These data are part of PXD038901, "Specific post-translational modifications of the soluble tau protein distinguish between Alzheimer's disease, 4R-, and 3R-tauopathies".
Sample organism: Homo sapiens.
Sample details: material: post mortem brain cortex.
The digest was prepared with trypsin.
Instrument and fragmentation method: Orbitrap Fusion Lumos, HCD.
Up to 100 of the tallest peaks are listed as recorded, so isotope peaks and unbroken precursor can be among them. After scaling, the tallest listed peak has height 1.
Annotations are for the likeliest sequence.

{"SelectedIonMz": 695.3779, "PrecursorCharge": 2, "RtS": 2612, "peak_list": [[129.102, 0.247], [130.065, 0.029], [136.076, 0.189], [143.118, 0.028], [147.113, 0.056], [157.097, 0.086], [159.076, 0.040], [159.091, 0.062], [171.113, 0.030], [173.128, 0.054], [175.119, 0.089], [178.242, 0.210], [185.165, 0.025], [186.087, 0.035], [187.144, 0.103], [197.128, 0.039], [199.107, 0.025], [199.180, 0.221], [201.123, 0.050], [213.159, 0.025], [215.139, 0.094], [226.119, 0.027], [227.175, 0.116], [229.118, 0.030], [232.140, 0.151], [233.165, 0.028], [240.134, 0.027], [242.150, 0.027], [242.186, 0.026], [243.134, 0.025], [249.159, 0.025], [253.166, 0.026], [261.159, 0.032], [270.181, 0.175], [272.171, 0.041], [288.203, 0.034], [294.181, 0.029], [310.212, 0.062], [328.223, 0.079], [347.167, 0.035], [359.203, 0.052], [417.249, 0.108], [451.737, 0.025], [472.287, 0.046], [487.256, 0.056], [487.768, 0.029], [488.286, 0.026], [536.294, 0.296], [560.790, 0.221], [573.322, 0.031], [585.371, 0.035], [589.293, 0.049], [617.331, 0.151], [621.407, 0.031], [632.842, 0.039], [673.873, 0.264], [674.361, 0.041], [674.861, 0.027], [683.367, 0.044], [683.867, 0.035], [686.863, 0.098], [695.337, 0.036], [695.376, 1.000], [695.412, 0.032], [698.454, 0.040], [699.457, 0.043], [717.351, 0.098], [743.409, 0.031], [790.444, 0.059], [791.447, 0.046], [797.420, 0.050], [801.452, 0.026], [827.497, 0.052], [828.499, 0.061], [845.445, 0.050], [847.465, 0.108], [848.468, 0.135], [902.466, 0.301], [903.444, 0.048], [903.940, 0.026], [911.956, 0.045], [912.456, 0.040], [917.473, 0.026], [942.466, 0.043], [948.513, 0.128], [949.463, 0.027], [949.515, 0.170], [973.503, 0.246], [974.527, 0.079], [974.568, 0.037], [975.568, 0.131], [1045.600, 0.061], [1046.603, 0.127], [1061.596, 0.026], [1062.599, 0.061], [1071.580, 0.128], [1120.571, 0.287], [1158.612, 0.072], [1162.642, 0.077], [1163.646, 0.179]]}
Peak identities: 129.102 is a1+; 157.097 is b1+; 175.119 is y1+; 232.140 is y2+; 242.186 is a2+; 270.181 is b2+; 347.167 is y3+; 417.249 is b3+; 451.737 is y8++; 487.256 is y9++; 488.286 is b4+; 560.790 is y10++; 589.293 is y5+; 617.331 is y11++; 686.863 is p-NH3++; 695.376 is p++; 717.351 is y6+; 801.452 is b7+; 845.445 is y7+; 902.466 is y8+; 973.503 is y9+; 1120.571 is y10+; 1158.612 is b10+
Match: (carb)-LIFAGKQLEDGR (confidence 85%)
Modified residues: carbamylation on the N-terminus
Precursor error: +0.0 ppm
Share of listed intensity explained: 42%
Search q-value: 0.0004
Neutral mass: 1388.741 Da